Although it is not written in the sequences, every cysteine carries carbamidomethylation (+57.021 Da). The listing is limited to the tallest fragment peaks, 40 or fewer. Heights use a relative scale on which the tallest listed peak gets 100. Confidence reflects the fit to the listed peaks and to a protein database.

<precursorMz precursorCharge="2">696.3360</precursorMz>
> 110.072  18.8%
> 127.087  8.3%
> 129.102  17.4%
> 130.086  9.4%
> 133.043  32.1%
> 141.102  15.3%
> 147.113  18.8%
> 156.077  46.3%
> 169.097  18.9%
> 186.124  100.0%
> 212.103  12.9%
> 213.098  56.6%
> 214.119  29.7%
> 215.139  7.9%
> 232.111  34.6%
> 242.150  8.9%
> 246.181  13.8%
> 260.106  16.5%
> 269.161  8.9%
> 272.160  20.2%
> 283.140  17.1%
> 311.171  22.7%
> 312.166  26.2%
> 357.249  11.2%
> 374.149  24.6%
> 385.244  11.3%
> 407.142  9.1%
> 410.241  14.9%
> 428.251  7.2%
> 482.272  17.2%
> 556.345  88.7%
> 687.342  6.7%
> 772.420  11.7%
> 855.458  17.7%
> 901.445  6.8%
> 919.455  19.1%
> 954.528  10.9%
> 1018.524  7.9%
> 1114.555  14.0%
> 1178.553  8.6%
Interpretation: NVCVM[Oxidation]TDPNVVK
ID confidence: 0.99
Modified residues: oxidation on M5 | Calculated monoisotopic mass: 1390.6585 Da | Bonds covered: 7 of 11 | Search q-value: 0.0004 | Order not shown by the fragments: N1-V2, T6-D7, P8-V10
Assignments: y1-H2O (129.102), y1-NH3 (130.086), imm C(cam) (133.043), y1 (147.113), a2 (186.124), int. PN (212.103), b2 (214.119), int. VC-CO (232.111), y2 (246.181), int. VC (260.106), int. PNV (311.171), b3 (374.149), int. CVM[Oxidation] (407.142), int. PNVV (410.241), y5 (556.345), y7 (772.420), y8-CH4SO (855.458), y8-H2O (901.445), y8 (919.455), y9-CH4SO (954.528), y9 (1018.524), y10-CH4SO (1114.555), y10 (1178.553)

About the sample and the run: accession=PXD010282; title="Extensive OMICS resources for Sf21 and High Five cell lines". Species in the dataset: Spodoptera frugiperda and Trichoplusia ni. Experimental condition: strain: Sf21; material: cells; extract: tryptic peptides, high pH reversed-phase prefractionated; method: MaxQuant Andromeda peak list, HCD FTMS. The digest was prepared with trypsin. Multiply charged fragments may be listed at their singly charged m/z, since the data were charge-deconvoluted.